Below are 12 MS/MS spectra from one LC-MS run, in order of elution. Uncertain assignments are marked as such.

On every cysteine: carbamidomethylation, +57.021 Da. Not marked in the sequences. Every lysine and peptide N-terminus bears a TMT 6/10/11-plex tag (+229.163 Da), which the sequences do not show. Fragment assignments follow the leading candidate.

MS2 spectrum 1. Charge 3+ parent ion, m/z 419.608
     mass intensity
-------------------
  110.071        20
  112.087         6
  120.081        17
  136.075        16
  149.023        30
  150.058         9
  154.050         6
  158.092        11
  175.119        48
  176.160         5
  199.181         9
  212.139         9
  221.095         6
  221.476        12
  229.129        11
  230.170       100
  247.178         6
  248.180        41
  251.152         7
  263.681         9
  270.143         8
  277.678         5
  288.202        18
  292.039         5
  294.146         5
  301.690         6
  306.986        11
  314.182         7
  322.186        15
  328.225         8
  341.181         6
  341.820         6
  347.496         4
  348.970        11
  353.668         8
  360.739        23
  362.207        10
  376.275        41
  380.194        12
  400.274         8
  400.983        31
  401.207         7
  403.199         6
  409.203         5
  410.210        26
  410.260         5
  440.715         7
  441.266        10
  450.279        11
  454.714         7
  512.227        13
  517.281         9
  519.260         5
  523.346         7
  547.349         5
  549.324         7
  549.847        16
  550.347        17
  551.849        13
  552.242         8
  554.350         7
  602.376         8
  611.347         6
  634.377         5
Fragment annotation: nothing assigned
Ranked matches: no peptide assigned

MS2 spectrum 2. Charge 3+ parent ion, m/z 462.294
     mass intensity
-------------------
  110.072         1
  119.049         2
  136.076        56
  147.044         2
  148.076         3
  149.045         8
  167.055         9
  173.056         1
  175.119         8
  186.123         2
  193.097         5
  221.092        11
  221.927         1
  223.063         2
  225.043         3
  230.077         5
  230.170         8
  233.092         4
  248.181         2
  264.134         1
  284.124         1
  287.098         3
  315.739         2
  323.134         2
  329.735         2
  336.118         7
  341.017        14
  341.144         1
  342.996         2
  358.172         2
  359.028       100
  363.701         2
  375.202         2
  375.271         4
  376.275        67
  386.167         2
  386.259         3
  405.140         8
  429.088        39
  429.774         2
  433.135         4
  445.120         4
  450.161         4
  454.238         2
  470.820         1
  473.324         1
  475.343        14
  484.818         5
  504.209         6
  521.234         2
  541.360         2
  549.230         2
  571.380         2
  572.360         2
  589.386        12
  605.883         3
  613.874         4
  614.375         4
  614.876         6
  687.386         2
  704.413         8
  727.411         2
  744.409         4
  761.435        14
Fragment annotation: nothing assigned
Ranked matches: unknown

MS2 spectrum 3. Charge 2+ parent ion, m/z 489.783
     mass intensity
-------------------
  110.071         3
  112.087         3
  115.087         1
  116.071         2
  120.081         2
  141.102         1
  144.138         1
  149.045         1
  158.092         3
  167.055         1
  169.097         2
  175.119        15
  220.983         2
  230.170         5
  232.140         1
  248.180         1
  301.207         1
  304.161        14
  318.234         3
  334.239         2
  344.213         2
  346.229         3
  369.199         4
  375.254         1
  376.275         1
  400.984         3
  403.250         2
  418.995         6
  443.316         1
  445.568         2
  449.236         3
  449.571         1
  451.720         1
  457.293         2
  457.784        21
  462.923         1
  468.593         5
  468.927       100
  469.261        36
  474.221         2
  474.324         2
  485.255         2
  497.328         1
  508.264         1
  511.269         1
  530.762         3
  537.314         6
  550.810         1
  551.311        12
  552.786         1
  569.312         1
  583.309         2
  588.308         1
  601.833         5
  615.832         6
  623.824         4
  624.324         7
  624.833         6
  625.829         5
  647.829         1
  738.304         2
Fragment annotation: nothing assigned
Ranked matches: no confident match

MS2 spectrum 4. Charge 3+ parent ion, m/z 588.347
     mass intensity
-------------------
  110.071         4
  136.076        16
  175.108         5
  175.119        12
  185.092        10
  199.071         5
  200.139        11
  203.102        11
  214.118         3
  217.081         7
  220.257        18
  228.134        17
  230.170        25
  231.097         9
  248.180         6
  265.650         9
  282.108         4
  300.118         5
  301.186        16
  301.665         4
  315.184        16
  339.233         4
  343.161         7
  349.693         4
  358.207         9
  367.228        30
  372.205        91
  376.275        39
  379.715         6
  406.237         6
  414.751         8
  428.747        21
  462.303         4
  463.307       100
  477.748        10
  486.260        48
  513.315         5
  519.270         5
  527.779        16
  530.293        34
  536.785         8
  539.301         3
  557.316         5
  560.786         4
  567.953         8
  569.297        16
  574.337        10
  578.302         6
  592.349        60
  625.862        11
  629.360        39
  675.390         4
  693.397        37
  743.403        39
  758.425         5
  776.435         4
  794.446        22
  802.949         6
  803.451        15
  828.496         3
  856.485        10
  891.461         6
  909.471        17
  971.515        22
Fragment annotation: nothing assigned
Ranked matches: unassigned
Seems to contain ions of: HYVNLDTTESK [z=3] - y1 376.275, y2 463.307, b2 530.293, y3 592.349, b3 629.360, y4 693.397, b4 743.403, y5 794.446, b5 856.485, y6 909.471, b6 971.515

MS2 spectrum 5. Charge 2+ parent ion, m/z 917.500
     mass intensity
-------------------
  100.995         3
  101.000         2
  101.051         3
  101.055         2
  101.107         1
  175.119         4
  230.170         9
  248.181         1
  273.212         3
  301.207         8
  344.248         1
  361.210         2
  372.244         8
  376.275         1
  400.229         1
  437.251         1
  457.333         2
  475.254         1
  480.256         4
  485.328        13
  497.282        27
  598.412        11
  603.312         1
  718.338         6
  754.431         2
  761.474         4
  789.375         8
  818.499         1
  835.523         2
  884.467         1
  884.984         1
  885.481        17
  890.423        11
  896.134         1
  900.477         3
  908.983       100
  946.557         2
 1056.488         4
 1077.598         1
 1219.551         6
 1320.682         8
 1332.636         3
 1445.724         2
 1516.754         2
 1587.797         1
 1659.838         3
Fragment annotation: nothing assigned
Ranked matches: unidentified

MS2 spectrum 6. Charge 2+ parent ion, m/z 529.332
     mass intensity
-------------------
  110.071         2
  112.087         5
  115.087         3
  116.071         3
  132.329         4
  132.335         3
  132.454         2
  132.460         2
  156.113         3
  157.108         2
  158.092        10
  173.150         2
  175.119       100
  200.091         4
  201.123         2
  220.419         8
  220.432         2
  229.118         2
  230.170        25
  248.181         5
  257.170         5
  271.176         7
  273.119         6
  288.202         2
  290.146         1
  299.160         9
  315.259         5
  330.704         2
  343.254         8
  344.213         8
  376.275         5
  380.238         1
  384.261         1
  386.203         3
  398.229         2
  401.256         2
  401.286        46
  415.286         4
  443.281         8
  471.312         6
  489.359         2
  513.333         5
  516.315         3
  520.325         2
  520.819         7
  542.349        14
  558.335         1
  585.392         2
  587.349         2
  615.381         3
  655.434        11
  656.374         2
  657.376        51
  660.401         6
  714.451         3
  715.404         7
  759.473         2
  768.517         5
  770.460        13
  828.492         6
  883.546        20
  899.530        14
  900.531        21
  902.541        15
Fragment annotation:
y1 +R	175.119
y2 +L	288.202
y3 +I	401.286
y4 +D	516.315
y5 +V	615.381
y6 +V	714.451
b1 +N	344.213
b2 +V	443.281
b3 +V	542.349
b4 +D	657.376
b5 +I	770.460
b6 +L	883.546
y1-H2O	157.108
y1-NH3	158.092
y2-NH3	271.176
y3-NH3	384.261
a2	415.286
parent-H2O^2	520.325
parent-NH3^2	520.819
DI-CO internal	201.123
DI internal	229.118
immonium R-NH3	112.087
tag ion	230.170
Ranked matches: {"NVVDILR": "strong, 90%"}
Probable co-eluting peptide: IQAILDR [z=2] - y2 290.146, b2 471.312, y5 587.349, b4 655.434, y6 715.404, b5 768.517

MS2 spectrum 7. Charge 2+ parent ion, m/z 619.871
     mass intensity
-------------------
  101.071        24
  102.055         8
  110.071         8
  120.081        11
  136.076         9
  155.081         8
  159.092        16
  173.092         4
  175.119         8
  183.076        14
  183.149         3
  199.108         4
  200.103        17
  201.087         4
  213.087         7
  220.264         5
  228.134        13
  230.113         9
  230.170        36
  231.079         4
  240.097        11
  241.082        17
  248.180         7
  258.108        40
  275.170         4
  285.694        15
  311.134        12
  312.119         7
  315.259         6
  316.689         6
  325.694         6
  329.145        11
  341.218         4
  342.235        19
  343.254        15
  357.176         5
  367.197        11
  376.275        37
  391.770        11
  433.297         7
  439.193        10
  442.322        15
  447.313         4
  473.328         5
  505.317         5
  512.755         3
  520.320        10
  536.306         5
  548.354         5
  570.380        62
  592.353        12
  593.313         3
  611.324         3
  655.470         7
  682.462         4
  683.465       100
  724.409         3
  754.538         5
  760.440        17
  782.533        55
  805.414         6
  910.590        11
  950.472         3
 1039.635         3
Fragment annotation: nothing assigned
Ranked matches: no confident match

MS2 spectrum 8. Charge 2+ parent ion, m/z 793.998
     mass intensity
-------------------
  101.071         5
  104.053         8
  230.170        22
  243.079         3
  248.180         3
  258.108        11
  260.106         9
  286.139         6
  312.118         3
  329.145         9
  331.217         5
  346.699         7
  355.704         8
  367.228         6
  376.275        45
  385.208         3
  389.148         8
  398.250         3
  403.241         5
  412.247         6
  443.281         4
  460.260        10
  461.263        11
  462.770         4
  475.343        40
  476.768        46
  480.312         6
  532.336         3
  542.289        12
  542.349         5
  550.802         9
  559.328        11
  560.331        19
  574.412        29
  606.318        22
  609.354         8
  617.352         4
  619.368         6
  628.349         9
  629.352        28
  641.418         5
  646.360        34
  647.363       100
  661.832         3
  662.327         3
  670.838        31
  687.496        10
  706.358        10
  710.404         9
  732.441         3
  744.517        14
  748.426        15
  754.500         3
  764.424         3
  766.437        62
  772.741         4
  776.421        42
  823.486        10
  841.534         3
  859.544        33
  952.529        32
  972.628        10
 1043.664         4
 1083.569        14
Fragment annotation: nothing assigned
Ranked matches: none found

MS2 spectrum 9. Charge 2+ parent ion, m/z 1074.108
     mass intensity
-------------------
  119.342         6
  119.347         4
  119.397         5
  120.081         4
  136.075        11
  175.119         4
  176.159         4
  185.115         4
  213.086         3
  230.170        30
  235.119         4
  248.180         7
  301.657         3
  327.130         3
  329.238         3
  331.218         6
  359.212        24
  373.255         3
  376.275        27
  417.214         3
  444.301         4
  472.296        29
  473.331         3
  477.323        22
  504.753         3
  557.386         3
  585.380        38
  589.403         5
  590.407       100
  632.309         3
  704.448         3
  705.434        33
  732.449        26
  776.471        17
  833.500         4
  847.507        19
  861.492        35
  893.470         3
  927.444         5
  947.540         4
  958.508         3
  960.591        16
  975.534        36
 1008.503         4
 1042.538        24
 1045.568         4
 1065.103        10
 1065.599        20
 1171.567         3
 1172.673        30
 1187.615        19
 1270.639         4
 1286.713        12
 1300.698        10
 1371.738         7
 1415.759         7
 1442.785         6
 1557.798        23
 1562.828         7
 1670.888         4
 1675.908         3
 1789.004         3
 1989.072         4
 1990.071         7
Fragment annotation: nothing assigned
Ranked matches: no peptide assigned

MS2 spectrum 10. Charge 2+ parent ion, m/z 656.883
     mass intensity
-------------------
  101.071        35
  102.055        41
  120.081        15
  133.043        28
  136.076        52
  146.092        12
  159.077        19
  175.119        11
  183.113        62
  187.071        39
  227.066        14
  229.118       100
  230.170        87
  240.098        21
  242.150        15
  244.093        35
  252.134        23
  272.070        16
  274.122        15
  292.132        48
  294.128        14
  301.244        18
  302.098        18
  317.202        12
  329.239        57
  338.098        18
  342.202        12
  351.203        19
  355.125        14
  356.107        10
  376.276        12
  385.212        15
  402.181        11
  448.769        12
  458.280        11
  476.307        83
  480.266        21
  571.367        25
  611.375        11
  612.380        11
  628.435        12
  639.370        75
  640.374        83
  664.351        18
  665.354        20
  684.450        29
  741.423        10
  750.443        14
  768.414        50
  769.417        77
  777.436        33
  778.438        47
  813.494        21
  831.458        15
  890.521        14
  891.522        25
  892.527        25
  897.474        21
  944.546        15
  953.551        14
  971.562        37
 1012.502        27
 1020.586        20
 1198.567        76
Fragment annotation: nothing assigned
Ranked matches: unassigned

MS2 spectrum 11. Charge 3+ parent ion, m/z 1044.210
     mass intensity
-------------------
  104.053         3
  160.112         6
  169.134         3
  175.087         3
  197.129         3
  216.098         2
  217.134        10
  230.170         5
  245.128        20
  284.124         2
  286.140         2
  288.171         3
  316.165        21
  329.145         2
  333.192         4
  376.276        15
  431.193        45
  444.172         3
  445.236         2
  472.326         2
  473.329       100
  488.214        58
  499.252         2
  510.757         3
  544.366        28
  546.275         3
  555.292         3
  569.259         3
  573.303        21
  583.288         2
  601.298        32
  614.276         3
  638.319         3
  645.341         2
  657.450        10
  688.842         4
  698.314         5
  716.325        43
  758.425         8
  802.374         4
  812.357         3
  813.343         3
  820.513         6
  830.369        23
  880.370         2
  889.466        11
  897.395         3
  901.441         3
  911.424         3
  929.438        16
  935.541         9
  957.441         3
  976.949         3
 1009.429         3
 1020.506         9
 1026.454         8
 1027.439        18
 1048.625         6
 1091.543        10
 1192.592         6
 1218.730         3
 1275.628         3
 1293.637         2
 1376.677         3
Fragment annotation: nothing assigned
Ranked matches: unidentified

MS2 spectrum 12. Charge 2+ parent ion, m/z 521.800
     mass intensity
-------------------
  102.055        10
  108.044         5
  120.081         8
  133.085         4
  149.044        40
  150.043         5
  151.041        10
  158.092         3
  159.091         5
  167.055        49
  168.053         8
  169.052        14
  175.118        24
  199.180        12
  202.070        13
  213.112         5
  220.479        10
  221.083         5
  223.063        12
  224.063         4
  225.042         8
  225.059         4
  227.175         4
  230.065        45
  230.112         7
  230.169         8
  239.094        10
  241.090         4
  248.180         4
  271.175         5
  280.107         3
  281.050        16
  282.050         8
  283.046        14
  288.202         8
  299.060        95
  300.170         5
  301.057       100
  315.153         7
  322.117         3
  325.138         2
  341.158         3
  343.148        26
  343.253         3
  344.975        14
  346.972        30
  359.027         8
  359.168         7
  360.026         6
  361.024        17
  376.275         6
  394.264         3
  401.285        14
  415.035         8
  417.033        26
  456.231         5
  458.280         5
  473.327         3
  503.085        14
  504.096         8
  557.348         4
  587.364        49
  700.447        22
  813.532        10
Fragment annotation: nothing assigned
Ranked matches: not identified

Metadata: Organism(s): Oceanidesulfovibrio marinus. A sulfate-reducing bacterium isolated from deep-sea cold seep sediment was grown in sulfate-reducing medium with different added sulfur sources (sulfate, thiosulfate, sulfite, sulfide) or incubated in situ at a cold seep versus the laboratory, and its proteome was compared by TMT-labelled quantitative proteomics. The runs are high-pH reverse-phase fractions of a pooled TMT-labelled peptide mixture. Recorded for this sample: run type: fraction series; strain: CS1; material: cells. The digesting enzyme was trypsin. Instrument = Q Exactive Plus; fragmentation = HCD.